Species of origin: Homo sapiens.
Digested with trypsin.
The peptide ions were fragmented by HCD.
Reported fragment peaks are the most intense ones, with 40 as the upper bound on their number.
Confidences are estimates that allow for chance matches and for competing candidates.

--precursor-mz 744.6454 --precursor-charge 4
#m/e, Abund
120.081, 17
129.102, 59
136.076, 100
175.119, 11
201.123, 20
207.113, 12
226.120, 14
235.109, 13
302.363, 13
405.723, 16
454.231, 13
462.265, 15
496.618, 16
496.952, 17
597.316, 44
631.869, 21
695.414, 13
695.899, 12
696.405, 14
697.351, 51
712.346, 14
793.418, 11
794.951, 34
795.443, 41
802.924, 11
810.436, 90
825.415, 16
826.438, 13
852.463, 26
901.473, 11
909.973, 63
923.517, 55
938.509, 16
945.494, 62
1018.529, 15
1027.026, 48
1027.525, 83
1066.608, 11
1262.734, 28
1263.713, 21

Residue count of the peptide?
Residue count: 27.

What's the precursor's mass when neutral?
From (m/z − 1.00728) × 4 we get 2974.552 Da.

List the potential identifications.
DLKPENILYADDTPGAPVKIIDFGFAR, 0.99

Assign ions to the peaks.
120.081 (F immonium), 136.076 (Y immonium), 175.119 (y1), 201.123 (a2), 207.113 (internal-YA-CO), 226.120 (internal-PGA), 235.109 (internal-YA), 405.723 (b7++), 454.231 (internal-PENI), 462.265 (b8++), 496.618 (y14+++), 496.952 (y14+++ isotope), 597.316 (y5), 631.869 (y11++), 695.899 (y13++), 696.405 (y13++ isotope), 697.351 (b6), 712.346 (y6), 793.418 (b7-NH3), 794.951 (y15++), 810.436 (b7), 852.463 (y16++), 909.973 (y17++), 923.517 (b8), 938.509 (y8), 945.494 (y18++), 1027.026 (y19++), 1027.525 (y19++ isotope), 1066.608 (y9), 1262.734 (y11)